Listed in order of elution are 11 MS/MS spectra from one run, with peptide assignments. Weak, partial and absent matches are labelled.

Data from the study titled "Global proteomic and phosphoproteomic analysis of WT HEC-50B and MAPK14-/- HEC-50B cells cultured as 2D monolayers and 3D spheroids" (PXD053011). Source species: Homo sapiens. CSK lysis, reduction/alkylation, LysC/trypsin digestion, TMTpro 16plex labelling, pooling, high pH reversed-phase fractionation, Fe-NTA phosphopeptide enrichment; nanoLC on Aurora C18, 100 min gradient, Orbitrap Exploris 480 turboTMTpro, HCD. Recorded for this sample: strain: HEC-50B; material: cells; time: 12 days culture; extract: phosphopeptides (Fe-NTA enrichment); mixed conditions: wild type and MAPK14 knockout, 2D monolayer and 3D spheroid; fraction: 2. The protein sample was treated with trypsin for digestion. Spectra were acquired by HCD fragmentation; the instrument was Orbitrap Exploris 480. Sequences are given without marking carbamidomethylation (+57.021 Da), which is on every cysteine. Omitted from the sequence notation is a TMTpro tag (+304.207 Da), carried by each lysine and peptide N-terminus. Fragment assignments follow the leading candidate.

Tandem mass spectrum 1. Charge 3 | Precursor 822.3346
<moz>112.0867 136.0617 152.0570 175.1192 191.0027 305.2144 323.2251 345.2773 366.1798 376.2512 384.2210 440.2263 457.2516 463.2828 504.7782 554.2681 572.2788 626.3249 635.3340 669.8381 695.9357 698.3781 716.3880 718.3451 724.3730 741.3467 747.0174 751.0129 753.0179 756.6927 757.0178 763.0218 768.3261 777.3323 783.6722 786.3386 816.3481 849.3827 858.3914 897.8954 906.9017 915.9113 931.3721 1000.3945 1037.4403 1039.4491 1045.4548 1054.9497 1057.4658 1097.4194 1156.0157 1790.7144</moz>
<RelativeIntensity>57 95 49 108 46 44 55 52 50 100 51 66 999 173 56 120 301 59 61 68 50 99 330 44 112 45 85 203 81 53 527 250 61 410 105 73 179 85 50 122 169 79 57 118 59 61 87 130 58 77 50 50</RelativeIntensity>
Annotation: 175.1192: y1, 457.2516: y4, 572.2788: y5, 816.3481: y7, 931.3721: y8, 376.2512: b1, 463.2828: b2, 440.2263: y4-NH3, 554.2681: y5-H2O, 1000.3945: y9-H3PO4, 777.3323: y14-H3PO4^2+, 716.3880: b5-H3PO4, 635.3340: b10-H3PO4^2+, 112.0867: imm R-NH3, 305.2144: intact tag
Sequence: ASPSS(ph)PGRQDS(ph)DEDDGPQR
Est. probability: 0.90
Close rivals: ASPS(ph)SPGRQDS(ph)DEDDGPQR (0.10)
Error: -1.9 ppm
Matched intensity: 48%
Bonds covered: 7 of 18
Neutral mass: 2463.982 Da

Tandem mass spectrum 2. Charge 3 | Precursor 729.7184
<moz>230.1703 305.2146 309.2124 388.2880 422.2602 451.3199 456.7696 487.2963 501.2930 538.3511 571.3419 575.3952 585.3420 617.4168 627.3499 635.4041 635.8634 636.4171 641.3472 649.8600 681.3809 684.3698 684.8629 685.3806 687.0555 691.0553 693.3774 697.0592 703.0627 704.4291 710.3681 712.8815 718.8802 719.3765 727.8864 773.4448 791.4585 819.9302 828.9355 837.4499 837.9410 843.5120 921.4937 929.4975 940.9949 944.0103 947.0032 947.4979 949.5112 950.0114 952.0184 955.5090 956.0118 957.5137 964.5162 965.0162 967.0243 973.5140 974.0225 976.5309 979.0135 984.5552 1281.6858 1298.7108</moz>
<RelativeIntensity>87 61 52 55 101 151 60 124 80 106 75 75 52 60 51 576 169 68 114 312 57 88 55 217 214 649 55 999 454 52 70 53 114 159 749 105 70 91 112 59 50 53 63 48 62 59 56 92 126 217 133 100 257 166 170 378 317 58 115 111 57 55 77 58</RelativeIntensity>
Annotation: 451.3199: y1, 538.3511: y2, 635.4041: y3, 617.4168: b2, 309.2124: b2^2+, 843.5120: b4, 422.2602: b4^2+, 501.2930: b6^2+, 585.3420: b8^2+, 1298.7108: b9, 649.8600: b9^2+, 693.3774: b10^2+, 704.4291: y4-H3PO4, 791.4585: y5-H3PO4, 456.7696: b5-H2O^2+, 984.5552: b6-NH3, 1281.6858: b9-NH3, 641.3472: b9-NH3^2+, 684.3698: b10-H2O^2+, 684.8629: b10-NH3^2+, 727.8864: b11-H3PO4^2+, 819.9302: b13-H3PO4^2+, 697.0592: parent-H3PO4^3+, 305.2146: intact tag
Sequence: RRPESAPAESS(ph)PSK
Est. probability: 0.95
Error: -0.4 ppm
Matched intensity: 42%
Bonds covered: 9 of 13
Neutral mass: 2186.133 Da

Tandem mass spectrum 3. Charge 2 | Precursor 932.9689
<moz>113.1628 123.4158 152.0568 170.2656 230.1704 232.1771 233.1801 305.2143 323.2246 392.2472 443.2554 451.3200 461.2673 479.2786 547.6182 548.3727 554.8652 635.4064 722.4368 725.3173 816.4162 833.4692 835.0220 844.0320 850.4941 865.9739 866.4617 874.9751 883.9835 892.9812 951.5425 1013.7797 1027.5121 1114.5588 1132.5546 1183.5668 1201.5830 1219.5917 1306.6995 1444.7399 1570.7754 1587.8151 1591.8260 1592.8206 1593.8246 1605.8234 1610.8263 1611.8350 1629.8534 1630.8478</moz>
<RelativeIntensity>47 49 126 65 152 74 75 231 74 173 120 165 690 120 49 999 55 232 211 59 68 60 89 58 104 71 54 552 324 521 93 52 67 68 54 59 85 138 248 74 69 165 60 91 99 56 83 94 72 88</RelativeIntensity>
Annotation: 451.3200: y1, 548.3727: y2, 635.4064: y3, 722.4368: y4, 850.4941: y5, 951.5425: y6, 1306.6995: y10, 392.2472: b1, 833.4692: y5-NH3, 461.2673: b2-H3PO4, 725.3173: b4-H2O, 816.4162: b6-H3PO4, 1132.5546: b9-H3PO4, 1219.5917: b10-H3PO4, 883.9835: parent-H3PO4^2+, 305.2143: intact tag
Sequence: SS(ph)PSGNTQSSPK
Est. probability: 0.95
Close rivals: SSPS(ph)GNTQSSPK (0.05)
Error: +0.4 ppm
Matched intensity: 51%
Bonds covered: 8 of 11
Neutral mass: 1863.923 Da

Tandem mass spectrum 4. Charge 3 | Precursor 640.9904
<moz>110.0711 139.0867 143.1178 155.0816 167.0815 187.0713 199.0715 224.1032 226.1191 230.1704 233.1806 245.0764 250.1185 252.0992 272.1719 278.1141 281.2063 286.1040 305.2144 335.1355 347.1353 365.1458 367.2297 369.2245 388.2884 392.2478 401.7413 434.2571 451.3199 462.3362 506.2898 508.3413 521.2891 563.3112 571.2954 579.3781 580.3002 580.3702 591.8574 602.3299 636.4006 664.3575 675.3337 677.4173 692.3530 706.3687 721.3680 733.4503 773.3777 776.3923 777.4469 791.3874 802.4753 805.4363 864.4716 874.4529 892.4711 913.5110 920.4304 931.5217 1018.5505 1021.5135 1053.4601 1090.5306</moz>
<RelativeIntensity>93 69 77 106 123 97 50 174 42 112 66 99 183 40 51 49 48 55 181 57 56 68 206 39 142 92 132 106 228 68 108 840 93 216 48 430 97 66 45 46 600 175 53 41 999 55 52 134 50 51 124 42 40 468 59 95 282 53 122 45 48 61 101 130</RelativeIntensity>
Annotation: 451.3199: y1, 508.3413: y2, 579.3781: y3, 636.4006: y4, 733.4503: y5, 367.2297: y5^2+, 392.2478: b1, 506.2898: b2, 563.3112: b3, 692.3530: b4, 805.4363: b5, 892.4711: b6, 1021.5135: b7, 802.4753: y6-H3PO4, 401.7413: y6-H3PO4^2+, 931.5217: y7-H3PO4, 1018.5505: y8-H3PO4, 675.3337: b4-NH3, 874.4529: b6-H2O, 1090.5306: b8-H3PO4, 664.3575: a4, 777.4469: a5, 864.4716: a6, 155.0816: internal PG, 187.0713: internal GE, 226.1191: internal PGA, 305.2144: intact tag
Sequence: SNGELSES(ph)PGAGK
Est. probability: 0.99
Error: +0.4 ppm
Matched intensity: 68%
Bonds covered: 12 of 12
Neutral mass: 1919.949 Da

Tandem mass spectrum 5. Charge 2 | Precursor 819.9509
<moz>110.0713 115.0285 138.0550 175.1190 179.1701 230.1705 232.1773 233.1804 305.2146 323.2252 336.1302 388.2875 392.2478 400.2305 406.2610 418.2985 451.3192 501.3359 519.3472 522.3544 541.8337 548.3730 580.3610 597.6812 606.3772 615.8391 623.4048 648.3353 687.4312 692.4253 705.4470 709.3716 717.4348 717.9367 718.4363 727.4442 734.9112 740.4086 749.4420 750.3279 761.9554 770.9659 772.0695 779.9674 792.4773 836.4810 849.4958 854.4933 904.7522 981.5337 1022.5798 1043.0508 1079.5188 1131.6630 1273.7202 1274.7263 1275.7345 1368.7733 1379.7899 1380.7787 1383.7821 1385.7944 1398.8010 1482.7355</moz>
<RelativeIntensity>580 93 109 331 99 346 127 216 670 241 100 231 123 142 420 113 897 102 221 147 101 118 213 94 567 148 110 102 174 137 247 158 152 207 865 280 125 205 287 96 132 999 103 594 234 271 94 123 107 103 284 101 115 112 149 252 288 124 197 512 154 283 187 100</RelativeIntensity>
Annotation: 451.3192: y1, 522.3544: y2, 623.4048: y3, 406.2610: b1, 519.3472: b2, 606.3772: b3, 705.4470: b4, 792.4773: b5, 849.4958: b6, 692.4253: y4-H3PO4, 749.4420: y5-H3PO4, 836.4810: y6-H3PO4, 1022.5798: y8-H3PO4, 501.3359: b2-H2O, 687.4312: b4-H2O, 770.9659: parent-H3PO4^2+, 305.2146: intact tag
Sequence: TISVSGS(ph)TAK
Est. probability: 0.95
Error: -0.9 ppm
Matched intensity: 38%
Bonds covered: 9 of 9
Neutral mass: 1637.887 Da

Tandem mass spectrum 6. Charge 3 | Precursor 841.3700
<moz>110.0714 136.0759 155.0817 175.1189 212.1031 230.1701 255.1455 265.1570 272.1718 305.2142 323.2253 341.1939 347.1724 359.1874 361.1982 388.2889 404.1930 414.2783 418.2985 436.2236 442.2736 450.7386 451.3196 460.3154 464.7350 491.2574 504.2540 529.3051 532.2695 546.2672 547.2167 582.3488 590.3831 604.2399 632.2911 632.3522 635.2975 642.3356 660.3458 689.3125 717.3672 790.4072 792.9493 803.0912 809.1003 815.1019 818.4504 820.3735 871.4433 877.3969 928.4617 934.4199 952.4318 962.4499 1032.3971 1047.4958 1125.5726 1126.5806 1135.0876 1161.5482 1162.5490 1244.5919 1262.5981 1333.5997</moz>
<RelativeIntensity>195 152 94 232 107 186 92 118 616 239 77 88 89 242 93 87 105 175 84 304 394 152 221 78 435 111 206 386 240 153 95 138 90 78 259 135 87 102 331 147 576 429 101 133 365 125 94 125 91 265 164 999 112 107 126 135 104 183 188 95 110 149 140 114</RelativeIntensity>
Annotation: 175.1189: y1, 272.1718: y2, 1032.3971: y9, 442.2736: b1, 529.3051: b2, 265.1570: b2^2+, 660.3458: b3, 717.3672: b4, 359.1874: b4^2+, 871.4433: b6, 436.2236: b6^2+, 928.4617: b7, 464.7350: b7^2+, 546.2672: b8^2+, 632.2911: b10^2+, 689.3125: b11^2+, 255.1455: y2-NH3, 341.1939: y3-H3PO4, 504.2540: y4-H3PO4, 635.2975: y5-H3PO4, 820.3735: y7-H3PO4, 877.3969: y8-H3PO4, 934.4199: y9-H3PO4, 1047.4958: y10-H3PO4, 1161.5482: y11-H3PO4, 1333.5997: y13-H3PO4, 642.3356: b3-H2O, 952.4318: b17-NH3^2+, 414.2783: a1, 632.3522: a3, 155.0817: internal GP, 212.1031: internal GPG, 547.2167: internal PGGYGD, 110.0714: imm H, 136.0759: imm Y, 305.2142: intact tag, 1162.5490: y11-H3PO4 M+1
Sequence: HSMGPGGYGDNLGGGQMYS(ph)PR
Est. probability: 0.99
Error: +1.6 ppm
Matched intensity: 68%
Bonds covered: 12 of 20
Neutral mass: 2521.088 Da

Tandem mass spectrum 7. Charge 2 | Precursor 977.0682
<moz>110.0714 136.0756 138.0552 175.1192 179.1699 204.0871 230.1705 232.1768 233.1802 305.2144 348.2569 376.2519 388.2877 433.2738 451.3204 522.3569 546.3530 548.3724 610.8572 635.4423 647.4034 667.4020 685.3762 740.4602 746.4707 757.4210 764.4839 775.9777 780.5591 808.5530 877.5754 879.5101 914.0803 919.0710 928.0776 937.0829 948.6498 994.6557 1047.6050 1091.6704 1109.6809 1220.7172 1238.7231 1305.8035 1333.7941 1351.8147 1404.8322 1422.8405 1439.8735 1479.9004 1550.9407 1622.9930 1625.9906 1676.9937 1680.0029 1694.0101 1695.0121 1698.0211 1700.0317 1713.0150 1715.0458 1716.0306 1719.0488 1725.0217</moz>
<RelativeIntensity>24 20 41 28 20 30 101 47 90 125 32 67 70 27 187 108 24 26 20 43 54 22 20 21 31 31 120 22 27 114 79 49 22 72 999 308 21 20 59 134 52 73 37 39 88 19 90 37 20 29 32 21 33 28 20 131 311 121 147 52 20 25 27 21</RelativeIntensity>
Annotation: 451.3204: y1, 522.3569: y2, 635.4423: y3, 764.4839: y4, 879.5101: y5, 376.2519: b1, 808.5530: b2, 746.4707: y4-H2O, 1047.6050: y7-H3PO4, 1479.9004: y8-H3PO4, 740.4602: y8-H3PO4^2+, 877.5754: b3-H3PO4, 1091.6704: b5-H3PO4, 1220.7172: b6-H3PO4, 610.8572: b6-H3PO4^2+, 1333.7941: b7-H3PO4, 667.4020: b7-H3PO4^2+, 1404.8322: b8-H3PO4, 348.2569: a1, 780.5591: a2, 928.0776: parent-H3PO4^2+, 305.2144: intact tag
Sequence: AKS(ph)VDEIAK
Est. probability: 0.99
Error: +2.7 ppm
Matched intensity: 52%
Bonds covered: 7 of 8
Neutral mass: 1952.122 Da

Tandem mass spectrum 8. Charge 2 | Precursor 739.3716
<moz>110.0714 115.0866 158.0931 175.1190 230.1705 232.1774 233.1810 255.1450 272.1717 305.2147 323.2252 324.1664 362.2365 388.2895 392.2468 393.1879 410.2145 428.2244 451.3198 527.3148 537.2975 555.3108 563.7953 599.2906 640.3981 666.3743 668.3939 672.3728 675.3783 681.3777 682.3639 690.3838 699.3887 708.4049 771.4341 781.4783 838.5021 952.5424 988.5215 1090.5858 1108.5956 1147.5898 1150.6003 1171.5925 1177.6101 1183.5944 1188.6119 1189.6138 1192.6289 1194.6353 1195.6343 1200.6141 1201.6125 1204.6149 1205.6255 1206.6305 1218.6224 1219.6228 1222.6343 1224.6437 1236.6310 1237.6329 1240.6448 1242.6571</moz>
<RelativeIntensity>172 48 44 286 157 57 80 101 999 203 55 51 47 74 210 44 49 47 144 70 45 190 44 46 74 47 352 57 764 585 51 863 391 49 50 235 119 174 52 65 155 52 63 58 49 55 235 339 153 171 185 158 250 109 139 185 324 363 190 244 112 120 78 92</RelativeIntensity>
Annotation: 175.1190: y1, 272.1717: y2, 392.2468: b1, 555.3108: b2, 668.3939: b3, 781.4783: b4, 838.5021: b5, 952.5424: b6, 158.0931: y1-NH3, 255.1450: y2-NH3, 428.2244: y4-H3PO4, 599.2906: y6-H3PO4, 988.5215: y9-H3PO4, 537.2975: b2-H2O, 1108.5956: b8-H3PO4, 527.3148: a2, 640.3981: a3, 690.3838: parent-H3PO4^2+, 305.2147: intact tag
Sequence: SYLLGNSS(ph)PR
Est. probability: 0.95
Error: -0.8 ppm
Matched intensity: 39%
Bonds covered: 8 of 9
Neutral mass: 1476.729 Da

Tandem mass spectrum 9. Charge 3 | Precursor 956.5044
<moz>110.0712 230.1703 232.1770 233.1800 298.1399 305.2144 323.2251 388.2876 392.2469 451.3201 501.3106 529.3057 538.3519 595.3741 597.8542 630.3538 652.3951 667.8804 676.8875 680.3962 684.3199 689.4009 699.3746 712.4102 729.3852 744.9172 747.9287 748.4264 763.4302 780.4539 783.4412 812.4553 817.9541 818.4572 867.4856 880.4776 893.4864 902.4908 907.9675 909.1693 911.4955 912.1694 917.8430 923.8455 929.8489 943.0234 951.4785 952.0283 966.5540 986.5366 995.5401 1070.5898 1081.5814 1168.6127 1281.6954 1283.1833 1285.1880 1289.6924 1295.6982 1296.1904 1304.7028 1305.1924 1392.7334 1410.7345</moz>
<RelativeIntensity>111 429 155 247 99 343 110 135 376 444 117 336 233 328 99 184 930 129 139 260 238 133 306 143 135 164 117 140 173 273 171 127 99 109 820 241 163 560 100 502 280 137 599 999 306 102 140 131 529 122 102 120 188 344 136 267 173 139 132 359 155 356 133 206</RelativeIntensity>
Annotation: 451.3201: y1, 538.3519: y2, 595.3741: y3, 652.3951: y4, 780.4539: y5, 867.4856: y6, 966.5540: y7, 1081.5814: y8, 1168.6127: y9, 1281.6954: y10, 1410.7345: y11, 392.2469: b1, 529.3057: b2, 630.3538: b3, 729.3852: b7^2+, 951.4785: b11^2+, 763.4302: y5-NH3, 1392.7334: y11-H2O, 1070.5898: y15-H3PO4^2+, 699.3746: b4-H3PO4, 812.4553: b5-H3PO4, 680.3962: b7-H3PO4^2+, 744.9172: b8-H3PO4^2+, 902.4908: b11-H3PO4^2+, 952.0283: b12-H3PO4^2+, 995.5401: b13-H3PO4^2+, 501.3106: a2, 923.8455: parent-H3PO4^3+, 110.0712: imm H, 305.2144: intact tag
Sequence: SHTS(ph)LKDELSDVSQGGSK
Est. probability: 0.98
Error: +0.6 ppm
Matched intensity: 58%
Bonds covered: 14 of 17
Neutral mass: 2866.491 Da

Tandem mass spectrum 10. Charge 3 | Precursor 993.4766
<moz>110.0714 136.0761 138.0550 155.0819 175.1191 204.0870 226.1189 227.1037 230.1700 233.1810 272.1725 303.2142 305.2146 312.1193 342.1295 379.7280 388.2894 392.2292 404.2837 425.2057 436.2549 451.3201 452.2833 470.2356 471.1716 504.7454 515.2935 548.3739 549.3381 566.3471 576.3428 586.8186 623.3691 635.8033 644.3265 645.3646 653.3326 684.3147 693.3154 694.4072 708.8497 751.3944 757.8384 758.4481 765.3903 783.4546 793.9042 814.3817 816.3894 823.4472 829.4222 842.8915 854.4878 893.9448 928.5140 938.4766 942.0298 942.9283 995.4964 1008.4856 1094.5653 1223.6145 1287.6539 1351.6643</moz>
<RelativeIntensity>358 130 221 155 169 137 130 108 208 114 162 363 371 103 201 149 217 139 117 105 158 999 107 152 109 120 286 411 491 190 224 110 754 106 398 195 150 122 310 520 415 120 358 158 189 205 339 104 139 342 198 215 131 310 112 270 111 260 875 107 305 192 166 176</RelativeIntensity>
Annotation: 451.3201: y1, 566.3471: y2, 623.3691: y3, 694.4072: y4, 823.4472: y5, 938.4766: y6, 995.4964: y7, 1094.5653: y8, 1223.6145: y9, 1351.6643: y11, 576.3428: b2, 635.8033: b8^2+, 693.3154: b9^2+, 757.8384: b10^2+, 814.3817: b11^2+, 842.8915: b12^2+, 942.9283: b14^2+, 645.3646: b3-H3PO4, 758.4481: b4-H3PO4, 379.7280: b4-H3PO4^2+, 470.2356: b5-H2O^2+, 586.8186: b8-H3PO4^2+, 1287.6539: b9-H3PO4, 644.3265: b9-H3PO4^2+, 684.3147: b9-H2O^2+, 708.8497: b10-H3PO4^2+, 765.3903: b11-H3PO4^2+, 793.9042: b12-H3PO4^2+, 829.4222: b13-H3PO4^2+, 893.9448: b14-H3PO4^2+, 227.1037: internal PE, 342.1295: internal PED, 471.1716: internal PEDE, 305.2146: intact tag
Sequence: RDS(ph)LTSPEDELGAEVGDEAGDK
Est. probability: 0.65
Close rivals: RDSLTS(ph)PEDELGAEVGDEAGDK (0.30)
Neutral mass: 2977.408 Da

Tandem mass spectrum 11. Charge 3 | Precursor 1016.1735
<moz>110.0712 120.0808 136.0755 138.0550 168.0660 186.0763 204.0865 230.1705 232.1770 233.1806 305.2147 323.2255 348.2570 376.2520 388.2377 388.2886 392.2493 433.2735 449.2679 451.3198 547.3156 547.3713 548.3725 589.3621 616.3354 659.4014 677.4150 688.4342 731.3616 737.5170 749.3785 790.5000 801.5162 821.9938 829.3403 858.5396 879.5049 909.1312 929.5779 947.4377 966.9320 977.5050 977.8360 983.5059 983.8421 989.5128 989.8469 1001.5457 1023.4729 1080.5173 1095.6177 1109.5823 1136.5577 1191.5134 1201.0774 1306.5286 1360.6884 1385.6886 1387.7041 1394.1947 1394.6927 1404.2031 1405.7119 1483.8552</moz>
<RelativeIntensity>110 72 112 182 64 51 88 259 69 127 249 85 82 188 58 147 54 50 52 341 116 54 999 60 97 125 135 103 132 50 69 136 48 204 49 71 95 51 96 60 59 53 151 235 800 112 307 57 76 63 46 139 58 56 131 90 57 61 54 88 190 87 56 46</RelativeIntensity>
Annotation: 451.3198: y1, 548.3725: y2, 677.4150: y3, 790.5000: y4, 821.9938: y12^2+, 879.5049: y13^2+, 1001.5457: y15^2+, 1109.5823: y17^2+, 376.2520: b1, 433.2735: b2, 547.3156: b3, 829.3403: b5, 659.4014: y3-H2O, 616.3354: b4-H3PO4, 731.3616: b5-H3PO4, 947.4377: b7-H3PO4, 1191.5134: b9-H3PO4, 1306.5286: b10-H3PO4, 966.9320: b16-H3PO4^2+, 1023.4729: b17-H3PO4^2+, 1136.5577: b19-H3PO4^2+, 1201.0774: b20-H3PO4^2+, 348.2570: a1, 983.5059: parent-H3PO4^3+, 305.2147: intact tag, 983.8421: parent-H3PO4^3+ M+1
Sequence: AGNS(ph)DSEEDDANGRVELILEPK
Est. probability: 0.85
Close rivals: AGNSDS(ph)EEDDANGRVELILEPK (0.05)
Error: +6.5 ppm
Matched intensity: 58%
Bonds covered: 11 of 21
Neutral mass: 3045.499 Da